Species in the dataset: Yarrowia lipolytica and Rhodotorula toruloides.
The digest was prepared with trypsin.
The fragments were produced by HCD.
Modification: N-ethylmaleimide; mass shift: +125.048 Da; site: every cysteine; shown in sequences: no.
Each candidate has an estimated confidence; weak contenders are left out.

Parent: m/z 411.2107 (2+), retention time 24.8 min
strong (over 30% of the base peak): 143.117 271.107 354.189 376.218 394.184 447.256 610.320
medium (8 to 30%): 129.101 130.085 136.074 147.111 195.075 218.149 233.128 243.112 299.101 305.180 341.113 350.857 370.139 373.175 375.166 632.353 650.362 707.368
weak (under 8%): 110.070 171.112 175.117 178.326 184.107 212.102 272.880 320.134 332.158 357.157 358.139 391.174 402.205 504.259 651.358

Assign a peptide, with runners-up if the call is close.
NPYAASAK
Conf.: near certain, 99%

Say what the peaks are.
147.111 [y1]; 218.149 [y2]; 305.180 [y3]; 376.218 [y4]; 447.256 [y5]; 610.320 [y6]; 707.368 [y7]; 354.189 [y7++]; 212.102 [b2]; 375.166 [b3]; 129.101 [y1-H2O]; 130.085 [y1-NH3]; 195.075 [b2-NH3]; 357.157 [b3-H2O]; 358.139 [b3-NH3]; 184.107 [a2]; 402.205 [precursor-H2O++]; 332.158 [int PYA]; 136.074 [Imm-Y]

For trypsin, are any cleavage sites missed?
Count: 0.